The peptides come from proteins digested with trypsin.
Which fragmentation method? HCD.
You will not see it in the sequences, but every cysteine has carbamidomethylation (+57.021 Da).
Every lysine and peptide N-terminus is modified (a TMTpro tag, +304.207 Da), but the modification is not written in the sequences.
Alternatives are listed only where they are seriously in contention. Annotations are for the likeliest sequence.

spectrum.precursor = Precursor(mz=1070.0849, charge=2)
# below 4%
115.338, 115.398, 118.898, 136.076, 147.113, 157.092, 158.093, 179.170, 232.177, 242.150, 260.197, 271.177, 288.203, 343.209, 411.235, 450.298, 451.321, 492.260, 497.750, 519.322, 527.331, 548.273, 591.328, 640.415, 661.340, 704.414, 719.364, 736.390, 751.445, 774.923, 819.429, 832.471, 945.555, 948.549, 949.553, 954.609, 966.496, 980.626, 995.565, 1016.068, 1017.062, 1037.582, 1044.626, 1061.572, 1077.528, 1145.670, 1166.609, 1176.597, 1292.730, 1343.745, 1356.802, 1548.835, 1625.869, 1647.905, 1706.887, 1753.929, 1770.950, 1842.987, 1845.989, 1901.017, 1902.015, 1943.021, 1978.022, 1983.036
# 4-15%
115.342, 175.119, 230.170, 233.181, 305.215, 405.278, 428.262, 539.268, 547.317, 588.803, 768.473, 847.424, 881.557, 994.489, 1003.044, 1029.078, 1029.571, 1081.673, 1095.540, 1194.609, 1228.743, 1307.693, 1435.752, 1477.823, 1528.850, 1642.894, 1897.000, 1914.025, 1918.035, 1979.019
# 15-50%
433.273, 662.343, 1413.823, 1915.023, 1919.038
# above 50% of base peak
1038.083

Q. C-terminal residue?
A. Arginine, R.

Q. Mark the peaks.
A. 175.119 is y1, 288.203 is y2, 492.260 is y4, 591.328 is y5, 704.414 is y6, 832.471 is y7, 945.555 is y8, 1044.626 is y9, 1145.670 is y10, 1292.730 is y11, 1477.823 is y13, 1706.887 is y15, 433.273 is b1, 547.317 is b2, 662.343 is b3, 719.364 is b4, 847.424 is b5, 994.489 is b6, 1095.540 is b7, 1194.609 is b8, 1307.693 is b9, 1435.752 is b10, 1548.835 is b11, 1647.905 is b12, 158.093 is y1-NH3, 271.177 is y2-NH3, 428.262 is y4-CH4SO, 527.331 is y5-CH4SO, 640.415 is y6-CH4SO, 768.473 is y7-CH4SO, 881.557 is y8-CH4SO, 980.626 is y9-CH4SO, 1081.673 is y10-CH4SO, 1228.743 is y11-CH4SO, 1356.802 is y12-CH4SO, 1413.823 is y13-CH4SO, 1528.850 is y14-CH4SO, 1642.894 is y15-CH4SO, 1077.528 is b7-H2O, 1176.597 is b8-H2O, 405.278 is a1, 519.322 is a2, 819.429 is a5, 966.496 is a6, 1166.609 is a8, 1038.083 is precursor-CH4SO++, 1061.572 is precursor-NH3++, 305.215 is whole tag

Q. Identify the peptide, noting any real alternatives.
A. QNDGQFTVIQLVGM[Oxidation]LR - almost certain

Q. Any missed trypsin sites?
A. None.

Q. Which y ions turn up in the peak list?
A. y1, y2, y4, y5, y6, y7, y8, y9, y10, y11, y13 and y15.